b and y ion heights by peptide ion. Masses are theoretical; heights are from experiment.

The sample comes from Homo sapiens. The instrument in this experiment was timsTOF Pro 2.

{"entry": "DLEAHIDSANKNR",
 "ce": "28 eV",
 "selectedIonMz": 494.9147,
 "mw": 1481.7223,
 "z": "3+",
 "x": [345.188, 402.702, 417.257, 459.244, 527.773, 531.300, 563.292, 566.257, 602.337, 627.813, 679.341, 689.369, 804.396, 917.480, 952.437],
 "i": [82, 59, 100, 55, 53, 64, 86, 65, 19, 36, 51, 54, 73, 82, 16],
 "annotation": ["y(6)++", "y(7)++", "y(3)", "y(8)++", "y(9)++", "y(4)", "y(10)++", "b(5)", "y(5)", "y(11)++", "b(6)", "y(6)", "y(7)", "y(8)", "b(9)"]}

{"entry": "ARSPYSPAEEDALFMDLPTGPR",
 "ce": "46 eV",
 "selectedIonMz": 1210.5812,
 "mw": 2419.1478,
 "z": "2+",
 "x": [272.172, 1033.514, 1088.501, 1217.635, 1332.662],
 "i": [26, 14, 53, 15, 100],
 "annotation": ["y(2)", "y(9)", "b(10)", "y(11)", "y(12)"]}

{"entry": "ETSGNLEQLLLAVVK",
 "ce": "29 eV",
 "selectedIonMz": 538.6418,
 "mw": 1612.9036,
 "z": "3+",
 "x": [345.250, 375.151, 416.287, 529.371, 602.278, 620.387, 642.455, 731.321, 755.539, 859.379, 883.598, 1012.640],
 "i": [9, 93, 10, 100, 24, 61, 57, 25, 40, 11, 9, 19],
 "annotation": ["y(3)", "b(4)", "y(4)", "y(5)", "b(6)", "y(11)++", "y(6)", "b(7)", "y(7)", "b(8)", "y(8)", "y(9)"]}

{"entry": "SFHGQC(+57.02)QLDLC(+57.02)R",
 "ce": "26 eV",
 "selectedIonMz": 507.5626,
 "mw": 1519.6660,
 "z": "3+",
 "x": [335.150, 429.188, 448.234, 482.721, 557.247, 563.261, 676.345, 717.277, 845.336],
 "i": [26, 5, 6, 10, 24, 100, 17, 53, 20],
 "annotation": ["y(2)", "b(4)", "y(3)", "y(7)++", "b(5)", "y(4)", "y(5)", "b(6)", "b(7)"]}

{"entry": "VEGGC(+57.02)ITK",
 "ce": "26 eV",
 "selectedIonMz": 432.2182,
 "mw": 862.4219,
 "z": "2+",
 "x": [361.245, 521.275, 578.297, 635.318, 764.361],
 "i": [16, 29, 33, 100, 53],
 "annotation": ["y(3)", "y(4)", "y(5)", "y(6)", "y(7)"]}

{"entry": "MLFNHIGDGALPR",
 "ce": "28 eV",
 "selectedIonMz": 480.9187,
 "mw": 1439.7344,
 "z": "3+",
 "x": [272.172, 456.293, 468.257, 513.314, 525.278, 628.341, 685.363, 798.447, 1049.549],
 "i": [48, 38, 50, 64, 38, 57, 100, 80, 12],
 "annotation": ["y(2)", "y(4)", "y(9)++", "y(5)", "y(10)++", "y(6)", "y(7)", "y(8)", "y(10)"]}

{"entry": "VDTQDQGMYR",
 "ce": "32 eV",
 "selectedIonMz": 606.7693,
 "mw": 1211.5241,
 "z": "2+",
 "x": [338.182, 469.223, 526.244, 559.236, 654.303, 769.330, 897.388, 998.436, 1113.463],
 "i": [67, 24, 27, 27, 100, 34, 43, 22, 10],
 "annotation": ["y(2)", "y(3)", "y(4)", "b(5)", "y(5)", "y(6)", "y(7)", "y(8)", "y(9)"]}

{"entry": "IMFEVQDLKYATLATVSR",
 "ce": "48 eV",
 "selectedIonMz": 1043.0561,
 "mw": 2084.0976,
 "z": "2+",
 "x": [361.219, 392.200, 462.267, 521.243, 533.304, 620.311, 646.388, 747.436, 748.370, 818.473, 863.397, 976.481, 981.536, 1104.576, 1109.631, 1222.715, 1267.639, 1337.742, 1465.801],
 "i": [100, 32, 44, 20, 44, 15, 49, 31, 13, 52, 61, 37, 43, 69, 43, 51, 13, 56, 49],
 "annotation": ["y(3)", "b(3)", "y(4)", "b(4)", "y(5)", "b(5)", "y(6)", "y(7)", "b(6)", "y(8)", "b(7)", "b(8)", "y(9)", "b(9)", "y(10)", "y(11)", "b(10)", "y(12)", "y(13)"]}

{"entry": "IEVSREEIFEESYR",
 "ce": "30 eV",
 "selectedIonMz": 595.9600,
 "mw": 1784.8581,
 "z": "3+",
 "x": [338.182, 342.202, 425.214, 552.290, 554.257, 683.299, 722.839, 772.373, 830.368, 836.894, 843.421, 956.505, 1103.573],
 "i": [67, 15, 21, 40, 15, 100, 13, 80, 94, 70, 35, 12, 30],
 "annotation": ["y(2)", "b(3)", "y(3)", "b(9)++", "y(4)", "y(5)", "y(11)++", "y(12)++", "y(6)", "y(13)++", "b(7)", "b(8)", "b(9)"]}

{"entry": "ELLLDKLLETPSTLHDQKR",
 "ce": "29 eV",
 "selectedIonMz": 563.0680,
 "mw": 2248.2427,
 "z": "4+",
 "x": [356.218, 398.725, 431.272, 492.765, 541.291, 546.299, 591.815, 656.336, 683.358, 712.878, 796.442, 825.508, 890.981, 897.490, 984.522, 1081.575, 1182.623, 1311.665],
 "i": [42, 78, 14, 100, 38, 14, 56, 96, 60, 14, 90, 15, 15, 36, 50, 14, 14, 14],
 "annotation": ["b(3)", "y(6)++", "y(3)", "y(8)++", "y(9)++", "y(4)", "y(10)++", "y(11)++", "y(5)", "y(12)++", "y(6)", "b(7)", "y(15)++", "y(7)", "y(8)", "y(9)", "y(10)", "y(11)"]}

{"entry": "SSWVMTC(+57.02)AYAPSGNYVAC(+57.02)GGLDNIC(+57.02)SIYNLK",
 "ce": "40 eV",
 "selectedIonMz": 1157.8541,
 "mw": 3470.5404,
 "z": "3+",
 "x": [260.197, 361.151, 374.240, 449.229, 460.219, 537.303, 562.792, 591.260, 620.306, 650.387, 676.848, 692.307, 705.358, 733.869, 737.419, 813.884, 849.403, 852.338, 897.450, 898.937, 923.375, 980.469, 1010.534, 1066.001, 1086.438, 1109.517, 1124.577, 1157.475, 1158.043, 1193.562, 1239.604, 1275.094, 1310.612, 1352.688, 1390.627, 1398.582, 1441.151, 1466.731, 1506.672, 1626.761, 1697.799],
 "i": [47, 83, 40, 21, 78, 42, 33, 38, 6, 46, 6, 35, 15, 20, 54, 33, 31, 7, 51, 6, 40, 49, 43, 8, 59, 34, 31, 81, 100, 38, 46, 14, 42, 12, 43, 6, 12, 28, 15, 25, 8],
 "annotation": ["y(2)", "b(3)", "y(3)", "y(7)++", "b(4)", "y(4)", "y(9)++", "b(5)", "y(10)++", "y(5)", "y(11)++", "b(6)", "y(12)++", "y(13)++", "y(6)", "y(14)++", "y(15)++", "b(7)", "y(7)", "y(16)++", "b(8)", "y(17)++", "y(8)", "y(19)++", "b(9)", "y(20)++", "y(9)", "b(10)", "y(21)++", "y(22)++", "y(10)", "y(23)++", "y(24)++", "y(11)", "y(25)++", "b(13)", "y(26)++", "y(13)", "y(27)++", "y(14)", "y(15)"]}

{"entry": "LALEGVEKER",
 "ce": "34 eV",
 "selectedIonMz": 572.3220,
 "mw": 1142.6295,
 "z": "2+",
 "x": [298.213, 432.257, 484.277, 561.299, 660.367, 717.389, 846.432, 959.516, 1030.553],
 "i": [11, 36, 19, 28, 32, 100, 45, 69, 16],
 "annotation": ["b(3)", "y(3)", "b(5)", "y(4)", "y(5)", "y(6)", "y(7)", "y(8)", "y(9)"]}

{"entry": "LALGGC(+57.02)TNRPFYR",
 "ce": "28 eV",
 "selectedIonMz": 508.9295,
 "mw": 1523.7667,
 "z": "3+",
 "x": [426.727, 477.251, 582.303, 585.777, 614.288, 670.830, 706.349],
 "i": [75, 19, 20, 40, 83, 100, 55],
 "annotation": ["y(6)++", "y(7)++", "y(4)", "y(9)++", "y(10)++", "y(11)++", "y(12)++"]}

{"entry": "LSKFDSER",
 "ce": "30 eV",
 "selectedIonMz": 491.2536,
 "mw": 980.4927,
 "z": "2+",
 "x": [391.194, 476.287, 506.221, 653.289, 781.384, 868.416],
 "i": [24, 29, 27, 100, 50, 20],
 "annotation": ["y(3)", "b(4)", "y(4)", "y(5)", "y(6)", "y(7)"]}